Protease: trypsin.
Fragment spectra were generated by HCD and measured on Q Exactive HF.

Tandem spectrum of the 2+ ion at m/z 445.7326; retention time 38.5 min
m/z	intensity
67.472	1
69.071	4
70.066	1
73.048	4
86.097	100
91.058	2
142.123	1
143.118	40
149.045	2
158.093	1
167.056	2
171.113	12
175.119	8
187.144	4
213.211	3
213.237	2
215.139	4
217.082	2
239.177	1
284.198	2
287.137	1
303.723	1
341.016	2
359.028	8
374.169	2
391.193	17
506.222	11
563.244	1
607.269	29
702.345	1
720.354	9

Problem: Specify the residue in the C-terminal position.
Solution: Residue: arginine (R).

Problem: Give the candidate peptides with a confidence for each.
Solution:
1. GLITDSER 99%

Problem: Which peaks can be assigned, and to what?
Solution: 86.097 -> Imm-L/I | 143.118 -> a2 | 158.093 -> y1-NH3 | 171.113 -> b2 | 175.119 -> y1 | 187.144 -> internal-IT-CO | 215.139 -> internal-IT | 217.082 -> internal-TD | 284.198 -> b3 | 287.137 -> y2-NH3 | 374.169 -> y3-NH3 | 391.193 -> y3 | 506.222 -> y4 | 607.269 -> y5 | 702.345 -> y6-H2O | 720.354 -> y6